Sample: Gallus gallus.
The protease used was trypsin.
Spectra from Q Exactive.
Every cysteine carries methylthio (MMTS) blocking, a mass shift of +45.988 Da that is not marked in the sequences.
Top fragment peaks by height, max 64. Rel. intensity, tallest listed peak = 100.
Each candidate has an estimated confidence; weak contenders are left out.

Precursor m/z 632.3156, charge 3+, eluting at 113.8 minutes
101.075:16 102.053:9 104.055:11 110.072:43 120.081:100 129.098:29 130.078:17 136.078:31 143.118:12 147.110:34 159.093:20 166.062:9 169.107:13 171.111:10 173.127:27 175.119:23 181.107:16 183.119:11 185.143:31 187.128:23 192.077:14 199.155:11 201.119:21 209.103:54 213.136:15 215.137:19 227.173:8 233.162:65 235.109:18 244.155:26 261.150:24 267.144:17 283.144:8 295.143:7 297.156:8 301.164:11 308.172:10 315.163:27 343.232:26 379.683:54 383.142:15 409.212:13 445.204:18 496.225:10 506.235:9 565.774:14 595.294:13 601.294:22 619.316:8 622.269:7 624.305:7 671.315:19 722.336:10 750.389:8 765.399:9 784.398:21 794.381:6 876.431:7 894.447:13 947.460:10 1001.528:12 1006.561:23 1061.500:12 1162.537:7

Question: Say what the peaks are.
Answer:
383.142,y3
192.077,y3++
496.225,y4
595.294,y5
765.399,y7
794.381,y14++
209.103,b2
308.172,b3
315.163,b6++
379.683,b7++
445.204,b8++
565.774,b10++
601.294,b11++
876.431,y8-NH3
181.107,a2
104.055,imm. M
110.072,imm. H

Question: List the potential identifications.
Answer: AHVSPHEMLQAVVLCSK
Posterior probability: 0.99

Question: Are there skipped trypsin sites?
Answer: No site was missed.

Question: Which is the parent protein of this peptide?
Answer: Ubiquitin carboxyl-terminal hydrolase 39 (USP39, A0A8V0X2A6), residues 343 to 359.